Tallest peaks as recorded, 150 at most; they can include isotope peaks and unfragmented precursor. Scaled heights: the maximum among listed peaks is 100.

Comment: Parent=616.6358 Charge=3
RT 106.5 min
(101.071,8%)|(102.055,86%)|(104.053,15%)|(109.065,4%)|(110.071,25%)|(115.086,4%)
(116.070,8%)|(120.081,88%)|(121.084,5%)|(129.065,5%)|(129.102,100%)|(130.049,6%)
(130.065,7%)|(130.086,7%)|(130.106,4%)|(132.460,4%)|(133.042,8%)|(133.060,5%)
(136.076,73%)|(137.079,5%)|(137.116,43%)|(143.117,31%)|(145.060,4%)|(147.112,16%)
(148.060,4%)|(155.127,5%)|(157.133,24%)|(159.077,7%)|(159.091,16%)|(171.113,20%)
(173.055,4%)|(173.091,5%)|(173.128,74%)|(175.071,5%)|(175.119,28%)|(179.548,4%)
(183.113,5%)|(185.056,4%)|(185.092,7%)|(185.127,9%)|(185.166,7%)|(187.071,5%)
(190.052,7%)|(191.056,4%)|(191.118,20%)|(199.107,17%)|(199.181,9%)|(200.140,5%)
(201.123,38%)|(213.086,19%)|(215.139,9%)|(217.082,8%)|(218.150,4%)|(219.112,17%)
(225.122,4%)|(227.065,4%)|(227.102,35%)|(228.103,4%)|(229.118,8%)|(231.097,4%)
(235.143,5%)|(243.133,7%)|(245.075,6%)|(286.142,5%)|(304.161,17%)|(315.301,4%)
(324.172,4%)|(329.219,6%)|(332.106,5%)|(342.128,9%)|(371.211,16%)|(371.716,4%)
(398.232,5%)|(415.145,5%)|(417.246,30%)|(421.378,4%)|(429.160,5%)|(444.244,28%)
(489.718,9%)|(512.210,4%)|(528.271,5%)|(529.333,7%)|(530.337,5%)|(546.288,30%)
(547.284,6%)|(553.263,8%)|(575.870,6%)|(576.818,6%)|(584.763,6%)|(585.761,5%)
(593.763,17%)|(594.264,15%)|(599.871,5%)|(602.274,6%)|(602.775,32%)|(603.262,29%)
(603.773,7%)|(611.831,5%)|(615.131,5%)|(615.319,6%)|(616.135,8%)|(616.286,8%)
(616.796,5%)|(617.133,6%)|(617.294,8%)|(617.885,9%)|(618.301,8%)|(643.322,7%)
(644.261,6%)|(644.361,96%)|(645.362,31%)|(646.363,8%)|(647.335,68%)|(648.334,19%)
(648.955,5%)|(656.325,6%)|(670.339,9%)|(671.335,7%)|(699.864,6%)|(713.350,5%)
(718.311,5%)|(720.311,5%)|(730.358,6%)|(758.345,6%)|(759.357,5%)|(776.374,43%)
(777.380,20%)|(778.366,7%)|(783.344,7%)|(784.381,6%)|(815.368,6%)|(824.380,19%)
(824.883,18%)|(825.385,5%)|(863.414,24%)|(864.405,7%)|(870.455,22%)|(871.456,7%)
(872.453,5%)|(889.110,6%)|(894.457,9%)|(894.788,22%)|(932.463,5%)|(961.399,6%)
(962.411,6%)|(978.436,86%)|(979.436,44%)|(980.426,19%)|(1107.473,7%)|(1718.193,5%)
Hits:
- SLKSLDPEN[Deamidated]SETELER: very strong, 99%
Modifications: deamidation on N9; Chemical formula: C76H126N20O33; Theoretical neutral mass: 1846.8796 Da; Error: +3.2 ppm; Share of listed intensity explained: 46%; Bond coverage: 13 of 15; Source protein: Shootin-1 (SHTN1, A0MZ66); Location: 464-479
Interpreted peaks: imm. E (102.055), a2 (173.128), y1 (175.119), b2-18 (183.113), b2 (201.123), y2 (304.161), y5^2 (324.172), b3 (329.219), internal EN[Deamidated]S (332.106), internal DPE (342.128), b7^2 (371.211), y3 (417.246), internal PEN[Deamidated]S (429.160), internal KSLD (444.244), y8^2 (489.718), y4-18 (528.271), b5 (529.333), b5 13C (530.337), y4 (546.288), y10-18^2 (593.763), y10-18^2 13C (594.264), y10^2 (602.775), b6 (644.361), b6 13C (645.362), b6 13C2 (646.363), y5 (647.335), y5 13C (648.334), y6 (776.374), y6 13C (777.380), y14^2 (824.380), y14^2 13C (824.883), y14^2 13C2 (825.385), y7 (863.414), b8 (870.455), b8 13C (871.456), b8 13C2 (872.453), y8-17 (961.399), y8 (978.436), y8 13C (979.436), y9 (1107.473)

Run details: Species: Homo sapiens. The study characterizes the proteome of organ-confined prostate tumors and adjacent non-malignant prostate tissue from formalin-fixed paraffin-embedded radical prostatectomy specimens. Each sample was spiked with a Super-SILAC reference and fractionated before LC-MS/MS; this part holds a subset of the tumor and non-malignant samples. Sample details: material: prostate tissue (FFPE radical prostatectomy); extract: whole cell protein extract, SAX fractionated; method: Super-SILAC spike-in reference, Q Exactive. The digesting enzyme was trypsin. Fragmentation mode: HCD.